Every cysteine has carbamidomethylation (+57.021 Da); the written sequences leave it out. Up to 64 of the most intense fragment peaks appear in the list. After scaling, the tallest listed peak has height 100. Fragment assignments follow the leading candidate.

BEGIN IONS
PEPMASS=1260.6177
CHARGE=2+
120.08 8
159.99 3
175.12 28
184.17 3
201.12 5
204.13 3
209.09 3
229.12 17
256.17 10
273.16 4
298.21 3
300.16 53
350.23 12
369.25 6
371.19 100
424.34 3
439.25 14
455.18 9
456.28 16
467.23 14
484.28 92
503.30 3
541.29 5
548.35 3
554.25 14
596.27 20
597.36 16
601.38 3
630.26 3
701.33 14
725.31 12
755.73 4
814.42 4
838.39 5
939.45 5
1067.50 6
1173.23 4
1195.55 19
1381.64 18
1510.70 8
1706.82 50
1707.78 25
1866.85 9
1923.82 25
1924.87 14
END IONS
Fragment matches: 371.19 [b4]; 484.28 [b5]; 300.16 [b3]; 1706.82 [y14]; 175.12 [y1]; 596.27 [y4]; 1195.55 [y9]; 1381.64 [y11]; 229.12 [b2]; 597.36 [b6]; 456.28 [a5]; 467.23 [y3]; 725.31 [y5]; 256.17 [int. LAA]; 1866.85 [y15]; 1510.70 [y12]; 369.25 [int. LAAL]; 1067.50 [y8]; 201.12 [a2]; 838.39 [y6]; 939.45 [y7]; 814.42 [b8]
Candidate: DLAALIGCPVESVQQTLEEYER 99%
Mods: only the fixed ones; Formula: C108H174N28O39S; Error: -0.2 ppm; Intensity explained: 74%; Bond coverage: 17 of 21; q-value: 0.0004; Order not shown by the fragments: D1-L2, P9-V10, S12-V13, Y20-E21

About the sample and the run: The sample was prepared from Trypanosoma brucei. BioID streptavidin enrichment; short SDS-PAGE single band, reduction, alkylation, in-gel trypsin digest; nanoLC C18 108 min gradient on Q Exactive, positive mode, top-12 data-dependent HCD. Sample details: material: cells; time: bloodstream form. Protease used: trypsin. For these measurements the instrument was Q Exactive. Charge deconvolution was applied to those fragments whose charge was readable.